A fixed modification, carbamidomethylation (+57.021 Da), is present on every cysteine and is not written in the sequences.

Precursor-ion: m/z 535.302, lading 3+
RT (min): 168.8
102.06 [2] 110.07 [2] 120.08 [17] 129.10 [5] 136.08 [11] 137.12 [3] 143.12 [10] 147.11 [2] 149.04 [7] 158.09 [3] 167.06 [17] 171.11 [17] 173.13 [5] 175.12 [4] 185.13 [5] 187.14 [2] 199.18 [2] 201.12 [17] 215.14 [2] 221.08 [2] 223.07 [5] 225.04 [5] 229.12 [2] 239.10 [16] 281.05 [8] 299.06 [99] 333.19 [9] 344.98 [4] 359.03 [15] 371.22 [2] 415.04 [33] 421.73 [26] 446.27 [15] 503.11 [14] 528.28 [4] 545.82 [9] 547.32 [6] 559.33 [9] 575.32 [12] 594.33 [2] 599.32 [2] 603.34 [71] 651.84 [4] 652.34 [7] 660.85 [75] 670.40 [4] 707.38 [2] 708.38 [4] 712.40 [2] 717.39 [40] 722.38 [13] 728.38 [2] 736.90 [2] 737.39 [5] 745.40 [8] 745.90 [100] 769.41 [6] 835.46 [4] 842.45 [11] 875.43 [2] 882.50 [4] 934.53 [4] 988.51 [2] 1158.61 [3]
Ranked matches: {"LGLN[Deamidated]DRVLFELTGR": "99%"}
Mods: deamidation on N4
Theoretical neutral mass: 1602.8730 Da
Explained intensity: 58%
Protein match: AP-1 complex subunit mu-2 (AP1M2, Q9Y6Q5)
Location: 212-225
Taxon: Homo sapiens
Precursor neutral mass: 1602.884 Da
Residues whose order the peaks leave open: T12-G13
Peaks accounted for:
| m/z | ion |
|---|---|
| 745.90 | y13^2 |
| 660.85 | y11^2 |
| 603.34 | y10^2 |
| 717.39 | y12^2 |
| 171.11 | b2 |
| 120.08 | imm F |
| 201.12 | int(LN[Deamidated]-CO) |
| 446.27 | y4 |
| 722.38 | y6 |
| 575.32 | y5 |
| 143.12 | a2 |
| 333.19 | y3 |
| 545.82 | y9^2 |
| 652.34 | b6-H2O |
| 769.41 | b7 |
| 737.39 | y13-NH3^2 |
| 835.46 | y7 |
| 175.12 | y1 |
| 651.84 | y11-H2O^2 |
| 882.50 | b8 |
| 708.38 | y12-H2O^2 |
| 934.53 | y8 |
| 1158.61 | b10 |
| 158.09 | y1-NH3 |
| 102.06 | imm E |
| 215.14 | int(LT) |
| 736.90 | y13-H2O^2 |
| 187.14 | int(LT-CO) |
| 594.33 | y10-H2O^2 |
| 229.12 | int(LN[Deamidated]) |

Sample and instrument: Sample from Homo sapiens. Recorded for this sample: material: prostate tissue, FFPE radical prostatectomy; extract: whole cell protein extract, FASP digest; method: super-SILAC spike-in, SAX fractionation, Q Exactive. The protein sample was treated with trypsin for digestion. The technique used to fragment the peptides was HCD.